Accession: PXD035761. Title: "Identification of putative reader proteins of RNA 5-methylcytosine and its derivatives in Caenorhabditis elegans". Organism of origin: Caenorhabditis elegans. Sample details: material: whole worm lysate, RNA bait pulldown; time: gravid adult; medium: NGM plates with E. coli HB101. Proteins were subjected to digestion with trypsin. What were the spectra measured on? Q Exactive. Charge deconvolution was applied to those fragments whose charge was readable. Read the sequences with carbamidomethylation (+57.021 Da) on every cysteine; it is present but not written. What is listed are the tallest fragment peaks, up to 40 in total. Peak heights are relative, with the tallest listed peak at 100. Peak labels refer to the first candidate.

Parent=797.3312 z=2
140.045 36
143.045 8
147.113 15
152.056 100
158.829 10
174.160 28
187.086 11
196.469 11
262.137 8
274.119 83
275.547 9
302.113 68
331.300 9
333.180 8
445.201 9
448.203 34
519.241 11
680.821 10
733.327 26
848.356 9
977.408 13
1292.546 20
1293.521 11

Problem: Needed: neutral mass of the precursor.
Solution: Evaluating 2 × (m/z − 1.00728) gives 1592.648 Da.

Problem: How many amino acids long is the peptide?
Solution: Residue count: 14.

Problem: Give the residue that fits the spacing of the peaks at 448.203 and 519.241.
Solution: Taking the difference yields 71.038, in agreement with alanine (A), residue mass 71.037.

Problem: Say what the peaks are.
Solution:
| m/z | ion |
|---|---|
| 147.11 | y1 +K |
| 262.14 | y2 +D |
| 333.18 | y3 +A |
| 448.20 | y4 +N(+0.98) |
| 519.24 | y5 +A |
| 848.36 | y8 +EEA |
| 977.41 | y9 +E |
| 1292.55 | y12 +SDL |
| 302.11 | b2 +DW |
| 274.12 | a2 |

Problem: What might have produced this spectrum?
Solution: DWSDLEEEAAN(+0.98)ADK (prob. 98%)

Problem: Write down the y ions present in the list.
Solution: y1, y2, y3, y4, y5, y8, y9 and y12.